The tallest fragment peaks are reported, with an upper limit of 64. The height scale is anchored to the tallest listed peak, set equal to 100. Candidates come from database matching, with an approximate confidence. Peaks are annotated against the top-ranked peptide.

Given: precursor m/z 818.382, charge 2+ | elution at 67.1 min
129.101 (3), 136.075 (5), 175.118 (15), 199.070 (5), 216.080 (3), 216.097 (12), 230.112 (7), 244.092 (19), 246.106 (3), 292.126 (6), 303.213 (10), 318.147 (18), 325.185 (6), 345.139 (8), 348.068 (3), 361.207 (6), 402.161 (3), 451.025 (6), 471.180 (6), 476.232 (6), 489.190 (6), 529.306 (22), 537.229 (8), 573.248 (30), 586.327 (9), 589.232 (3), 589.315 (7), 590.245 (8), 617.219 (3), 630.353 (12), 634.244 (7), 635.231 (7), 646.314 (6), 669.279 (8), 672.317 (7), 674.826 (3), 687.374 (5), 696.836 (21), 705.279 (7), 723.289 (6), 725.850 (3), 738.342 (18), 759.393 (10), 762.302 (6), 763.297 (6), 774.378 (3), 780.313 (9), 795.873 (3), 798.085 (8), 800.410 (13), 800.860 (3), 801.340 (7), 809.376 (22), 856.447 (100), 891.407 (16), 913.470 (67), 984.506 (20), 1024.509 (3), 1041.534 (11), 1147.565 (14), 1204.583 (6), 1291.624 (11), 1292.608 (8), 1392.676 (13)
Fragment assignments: [(175.118, "y1"), (303.213, "y2"), (529.306, "y4"), (630.353, "y5"), (759.393, "y6"), (856.447, "y7"), (984.506, "y8"), (1147.565, "y9"), (1291.624, "y11"), (646.314, "y11++"), (1392.676, "y12"), (696.836, "y12++"), (244.092, "b2"), (345.139, "b3"), (402.161, "b4"), (489.190, "b5"), (780.313, "b7"), (471.180, "b5-H2O"), (634.244, "b6-H2O"), (762.302, "b7-H2O"), (763.297, "b7-NH3"), (216.097, "a2"), (809.376, "parent-H2O++"), (246.106, "internal-TGS"), (292.126, "internal-YQ"), (136.075, "imm. Y")]
Leading candidate: (cam)-GETGSYQPETPEKR, 45% / GE(cam)TGSYQPETPEKR, 25%
These differ only in where the modification sits.

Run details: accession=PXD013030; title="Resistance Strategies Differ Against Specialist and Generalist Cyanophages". Recorded for this sample: organism: Synechococcus; treatment: cyanophage infection. Proteins were cut into peptides with trypsin. Setup: Q Exactive, HCD.